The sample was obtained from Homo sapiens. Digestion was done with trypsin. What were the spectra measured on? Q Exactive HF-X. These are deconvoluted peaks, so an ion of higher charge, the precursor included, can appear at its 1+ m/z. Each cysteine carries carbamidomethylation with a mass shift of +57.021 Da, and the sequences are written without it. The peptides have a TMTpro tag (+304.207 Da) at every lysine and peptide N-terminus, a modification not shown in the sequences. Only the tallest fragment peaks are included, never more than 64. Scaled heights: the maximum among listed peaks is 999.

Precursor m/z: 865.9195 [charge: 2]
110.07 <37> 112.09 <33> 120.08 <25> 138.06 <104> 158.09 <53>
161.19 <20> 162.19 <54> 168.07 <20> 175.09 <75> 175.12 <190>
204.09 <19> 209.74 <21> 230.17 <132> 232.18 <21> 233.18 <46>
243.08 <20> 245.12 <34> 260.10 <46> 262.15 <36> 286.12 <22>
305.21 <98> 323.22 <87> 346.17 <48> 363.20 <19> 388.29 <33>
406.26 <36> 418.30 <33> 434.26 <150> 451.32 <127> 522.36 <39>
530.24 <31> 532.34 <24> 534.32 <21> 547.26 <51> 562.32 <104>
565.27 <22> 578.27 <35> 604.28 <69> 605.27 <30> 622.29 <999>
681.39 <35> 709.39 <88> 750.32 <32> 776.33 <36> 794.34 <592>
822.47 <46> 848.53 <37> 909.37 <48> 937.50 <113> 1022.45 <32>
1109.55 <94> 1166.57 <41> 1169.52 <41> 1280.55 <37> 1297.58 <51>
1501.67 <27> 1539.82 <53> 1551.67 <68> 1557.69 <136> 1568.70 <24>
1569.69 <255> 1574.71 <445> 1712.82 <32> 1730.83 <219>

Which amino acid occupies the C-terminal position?
Arginine, i.e. R.

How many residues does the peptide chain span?
Its length is 12 residues.

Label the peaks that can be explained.
175.12 y1, 262.15 y2, 363.20 y3, 565.27 y4, 622.29 y5, 794.34 y7, 909.37 y8, 1022.45 y9, 1169.52 y10, 1297.58 y11, 434.26 b1, 562.32 b2, 709.39 b3, 822.47 b4, 937.50 b5, 1109.55 b7, 1166.57 b8, 158.09 y1-NH3, 245.12 y2-NH3, 346.17 y3-NH3, 547.26 y4-H2O, 604.28 y5-H2O, 605.27 y5-NH3, 776.33 y7-H2O, 1280.55 y11-NH3, 406.26 a1, 534.32 a2, 681.39 a3, 1730.83 prec, 260.10 int(GW(+15.99)), 112.09 imm(R-NH3), 120.08 imm(F), 305.21 whole tag

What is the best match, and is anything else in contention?
EQFLDGDGW(+15.99)TSR
How sure: 90%

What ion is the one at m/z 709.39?
The signal at m/z 709.39 is annotated b3: the first 3 residues (EQF), charge 1+.

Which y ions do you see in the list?
y1, y2, y3, y4, y5, y7, y8, y9, y10 and y11.

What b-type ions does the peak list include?
b1, b2, b3, b4, b5, b7 and b8.

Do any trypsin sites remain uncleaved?
Missed sites: 0.